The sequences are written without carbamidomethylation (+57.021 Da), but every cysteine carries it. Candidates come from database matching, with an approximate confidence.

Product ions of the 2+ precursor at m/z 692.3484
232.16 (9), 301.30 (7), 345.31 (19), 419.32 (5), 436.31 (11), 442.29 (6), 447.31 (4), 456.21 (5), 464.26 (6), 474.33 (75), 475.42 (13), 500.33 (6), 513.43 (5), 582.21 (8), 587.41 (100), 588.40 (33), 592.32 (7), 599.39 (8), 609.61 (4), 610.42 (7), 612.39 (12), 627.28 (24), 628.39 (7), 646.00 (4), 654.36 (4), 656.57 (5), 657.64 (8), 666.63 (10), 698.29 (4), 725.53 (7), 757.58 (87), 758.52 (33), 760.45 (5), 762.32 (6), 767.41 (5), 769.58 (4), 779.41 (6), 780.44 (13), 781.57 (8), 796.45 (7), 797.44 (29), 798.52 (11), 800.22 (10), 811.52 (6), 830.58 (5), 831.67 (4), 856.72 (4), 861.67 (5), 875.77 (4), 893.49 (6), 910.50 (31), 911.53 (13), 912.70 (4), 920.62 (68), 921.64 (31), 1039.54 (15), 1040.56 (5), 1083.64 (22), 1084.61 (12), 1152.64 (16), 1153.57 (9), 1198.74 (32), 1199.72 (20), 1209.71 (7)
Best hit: GQDYYAVLELGR (prob. 99%)
Molecular formula: C62H94N16O20; Error: -0.6 ppm; Intensity explained: 83%; Backbone bonds with an ion: 10 of 11; Protein match: DnaJ homolog subfamily B member 13 (DNAJB13, E1C599); Taxon: Gallus gallus; Observed mass: 1382.682 Da
Annotated peaks:
y2: 232.16
b3: 301.30
y3: 345.31
a4: 436.31
b4-NH3: 447.31
b4: 464.26
y4: 474.33
y4 M+1: 475.42
y5: 587.41
y5 M+1: 588.40
a5: 599.39
b5-NH3: 610.42
b5: 627.28
b5 M+1: 628.39
b6: 698.29
y7: 757.58
y7 M+1: 758.52
b7-H2O: 779.41
b7-NH3: 780.44
b7-NH3 M+1: 781.57
b7: 797.44
b7 M+1: 798.52
b8-NH3: 893.49
b8: 910.50
b8 M+1: 911.53
y8: 920.62
y8 M+1: 921.64
b9: 1039.54
b9 M+1: 1040.56
y9: 1083.64
y9 M+1: 1084.61
b10: 1152.64
b10 M+1: 1153.57
y10: 1198.74
y10 M+1: 1199.72
b11: 1209.71

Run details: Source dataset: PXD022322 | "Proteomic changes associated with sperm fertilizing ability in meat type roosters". Biological source: Gallus gallus. Sample conditions: material: spermatozoa. Digestion of the proteins employed trypsin. Recorded on LTQ Orbitrap Velos. Fragment m/z values are accurate only to about 0.5.